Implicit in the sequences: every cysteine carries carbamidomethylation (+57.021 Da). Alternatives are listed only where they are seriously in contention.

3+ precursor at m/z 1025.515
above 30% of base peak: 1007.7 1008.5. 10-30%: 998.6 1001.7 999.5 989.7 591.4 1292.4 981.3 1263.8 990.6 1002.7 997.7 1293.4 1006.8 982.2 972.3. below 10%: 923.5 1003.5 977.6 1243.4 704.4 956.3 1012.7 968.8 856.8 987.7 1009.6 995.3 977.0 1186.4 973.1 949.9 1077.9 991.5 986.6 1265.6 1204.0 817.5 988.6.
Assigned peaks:
mz,ion
591.4,y5
704.4,y6
817.5,y7
977.0,y17^2
1186.4,b22^2
1263.8,y11
Peptide: SIAEMGAYVSLLEYNGIEGM(ox)ILLSELSR (90%)
Mods: oxidation on M20; Calculated mass: 3073.5352 Da; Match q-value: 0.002; Observed mass: 3073.523 Da; Order not shown by the fragments: S1-L11, L12-I17, E18-I21, S24-R28

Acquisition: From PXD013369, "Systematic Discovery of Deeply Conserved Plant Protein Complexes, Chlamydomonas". Sample from Chlamydomonas reinhardtii. Recorded for this sample: run type: fraction series; strain: UTEX 2337 (cell wall-less); material: whole cells; extract: nuclear extract (CelLytic PN kit); method: size exclusion fractionation (BioSep-SEC-s4000), Orbitrap Fusion; fraction: 27. Digested with trypsin. Low-resolution MS/MS; allow 0.5 m/z on fragment masses.